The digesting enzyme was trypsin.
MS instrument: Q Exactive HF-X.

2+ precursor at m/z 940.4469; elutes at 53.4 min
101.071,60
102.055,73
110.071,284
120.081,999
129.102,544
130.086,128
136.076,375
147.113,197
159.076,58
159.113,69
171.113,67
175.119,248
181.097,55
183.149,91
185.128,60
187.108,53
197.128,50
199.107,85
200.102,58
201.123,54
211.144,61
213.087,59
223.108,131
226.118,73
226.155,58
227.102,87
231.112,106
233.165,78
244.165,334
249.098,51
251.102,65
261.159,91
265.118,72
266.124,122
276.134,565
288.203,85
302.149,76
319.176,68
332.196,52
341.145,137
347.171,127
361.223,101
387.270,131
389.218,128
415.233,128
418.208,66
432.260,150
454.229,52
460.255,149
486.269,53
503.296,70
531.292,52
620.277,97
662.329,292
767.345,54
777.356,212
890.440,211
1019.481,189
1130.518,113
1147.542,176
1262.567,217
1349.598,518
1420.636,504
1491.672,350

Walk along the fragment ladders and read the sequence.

Neutral mass 1878.879 Da (precursor m/z 940.4469, 2+).

y ladder from the C-terminus, baseline water + proton = 19.018:
y1 175.119: +156.101 = R
y2 288.203: +113.084 = L/I
y3 387.270: +99.067 = V
y5 662.329: +275.059 = perhaps C(+57.02) + D (order unknown)
y6 777.356: +115.027 = D
y7 890.440: +113.084 = L/I
y8 1019.481: +129.041 = E
y9 1147.542: +128.061 = Q
y10 1262.567: +115.025 = D
y11 1349.598: +87.031 = S
y12 1420.636: +71.038 = A
y13 1491.672: +71.036 = A
Subtracting the last y ion from MH+: 388.21 = a gap, left open

Here is the b series, read from the N-terminus and starting from a proton (1.007):
b? 276.134: +275.127 = perhaps F + Q, or K + M(+15.99) (order unknown)
b? 389.218: +113.084 = L/I
b? 460.255: +71.037 = A
b? 531.292: +71.037 = A

The steps fix <gap 275.127>LAASDQELD<gap 275.059>VLR, where a mass stands for residues that they leave open. L stands for leucine or isoleucine, which have the same mass.

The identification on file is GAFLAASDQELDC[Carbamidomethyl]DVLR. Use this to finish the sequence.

275.127: GAF, 275.127 by calculation
275.059: C[Carbamidomethyl]D, 275.058 by calculation
Whole peptide: calculated 1878.878 Da, measured 1878.879.

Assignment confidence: almost certain
Assignments:
m/z 175.119: y(1)
m/z 288.203: y(2)
m/z 387.270: y(3)
m/z 662.329: y(5)
m/z 777.356: y(6)
m/z 890.440: y(7)
m/z 1019.481: y(8)
m/z 1147.542: y(9)
m/z 1262.567: y(10)
m/z 1349.598: y(11)
m/z 1420.636: y(12)
m/z 1491.672: y(13)
m/z 276.134: b(3)
m/z 389.218: b(4)
m/z 460.255: b(5)
m/z 531.292: b(6)
m/z 1130.518: y(9)-NH3
m/z 101.071: a(2)
m/z 361.223: a(4)
m/z 432.260: a(5)
m/z 503.296: a(6)
m/z 159.076: int(AS)
m/z 185.128: int(LA)
m/z 233.165: int(FL-CO)
m/z 261.159: int(FL)
m/z 332.196: int(AFL)
m/z 102.055: E immonium
m/z 120.081: F immonium